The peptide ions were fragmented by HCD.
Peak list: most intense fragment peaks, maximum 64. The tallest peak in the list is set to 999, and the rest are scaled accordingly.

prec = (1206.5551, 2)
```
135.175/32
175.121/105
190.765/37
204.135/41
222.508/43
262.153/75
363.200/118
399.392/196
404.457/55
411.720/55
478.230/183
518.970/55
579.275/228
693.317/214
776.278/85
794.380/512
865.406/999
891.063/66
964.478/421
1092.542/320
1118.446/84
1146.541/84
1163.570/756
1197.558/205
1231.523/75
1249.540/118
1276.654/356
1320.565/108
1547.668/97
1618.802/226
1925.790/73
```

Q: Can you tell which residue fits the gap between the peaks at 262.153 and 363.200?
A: The separation is 101.047, consistent with threonine (T) at residue mass 101.048.

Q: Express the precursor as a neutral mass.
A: It comes to 2411.096 Da, via (m/z − 1.00728) × 2.

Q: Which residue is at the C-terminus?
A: Arginine, i.e. R.

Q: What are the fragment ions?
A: 175.121: y(1) +R, 262.153: y(2) +S, 363.200: y(3) +T, 478.230: y(4) +D, 579.275: y(5) +T, 693.317: y(6) +N, 865.406: y(8) +AT, 964.478: y(9) +V, 1092.542: y(10) +Q, 1163.570: y(11) +A, 1276.654: y(12) +L, 1618.802: y(15) +NDL, 1249.540: b(11), 1320.565: b(12) +A, 1547.668: b(14) +QV, 1146.541: y(11)-NH3, 776.278: b(7)-H2O, 1118.446: b(10)-H2O, 1231.523: b(11)-H2O, 1197.558: precursor-H2O²⁺

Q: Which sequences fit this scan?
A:
* EESSETMNDLLAQVATNTDTSR, very strong